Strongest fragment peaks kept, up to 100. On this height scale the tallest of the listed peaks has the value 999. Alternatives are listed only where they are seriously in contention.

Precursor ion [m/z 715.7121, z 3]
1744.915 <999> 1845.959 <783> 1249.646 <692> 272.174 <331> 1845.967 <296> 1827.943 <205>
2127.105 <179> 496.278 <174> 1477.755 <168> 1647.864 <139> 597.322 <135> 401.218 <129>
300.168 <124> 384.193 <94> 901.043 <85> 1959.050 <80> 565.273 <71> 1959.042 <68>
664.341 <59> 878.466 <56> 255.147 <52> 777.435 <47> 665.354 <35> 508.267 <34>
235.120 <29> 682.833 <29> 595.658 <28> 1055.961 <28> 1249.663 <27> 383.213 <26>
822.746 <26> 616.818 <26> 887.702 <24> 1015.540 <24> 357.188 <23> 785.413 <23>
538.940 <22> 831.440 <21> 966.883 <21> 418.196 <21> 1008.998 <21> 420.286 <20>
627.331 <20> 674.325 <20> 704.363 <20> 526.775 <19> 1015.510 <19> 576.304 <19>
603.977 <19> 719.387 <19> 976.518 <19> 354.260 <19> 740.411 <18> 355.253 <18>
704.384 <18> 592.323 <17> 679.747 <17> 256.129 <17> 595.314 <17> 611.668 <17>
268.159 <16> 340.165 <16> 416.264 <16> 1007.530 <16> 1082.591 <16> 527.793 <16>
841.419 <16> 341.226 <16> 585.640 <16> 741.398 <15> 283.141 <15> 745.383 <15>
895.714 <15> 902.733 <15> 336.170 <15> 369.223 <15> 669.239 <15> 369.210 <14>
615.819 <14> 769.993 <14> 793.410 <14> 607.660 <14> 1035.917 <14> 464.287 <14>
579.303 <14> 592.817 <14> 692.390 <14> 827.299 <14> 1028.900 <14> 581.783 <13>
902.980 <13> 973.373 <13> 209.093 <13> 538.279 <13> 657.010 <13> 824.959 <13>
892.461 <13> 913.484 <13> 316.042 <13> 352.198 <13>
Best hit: WITPGLIDPHTHLVFAGDR (0.99)
Error: -1.0 ppm
Intensity explained: 68%
Backbone bonds with an ion: 11 of 18
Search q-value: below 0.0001
Source protein: Imidazolonepropionase (hutI, B8H2S2)
Residues: 61-79
Species: Caulobacter vibrioides
Fragment matches:
* 235.120 = internal PH
* 256.129 = internal TPG
* 272.174 = a2
* 283.141 = y5(2+)
* 300.168 = b2
* 336.170 = internal PHT
* 352.198 = internal THL
* 369.210 = internal ITPG
* 383.213 = b3-18
* 401.218 = b3
* 496.278 = internal PGLID
* 508.267 = y9(2+)
* 565.273 = y5
* 616.818 = y11-17(2+)
* 664.341 = y6
* 674.325 = y12-17(2+)
* 682.833 = y12(2+)
* 741.398 = b13(2+)
* 777.435 = y7
* 878.466 = b8-18
* 1015.540 = y9
* 1249.646 = y11
* 1477.755 = y13
* 1647.864 = y15
* 1744.915 = y16
* 1827.943 = y17-18
* 1845.959 = y17
* 1959.042 = y18

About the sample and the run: The sample analysed here came from Caulobacter vibrioides NA1000. The sample: strain: NA1000; material: whole cells. Peptides were produced with trypsin as the protease. The spectra were recorded on timsTOF Pro.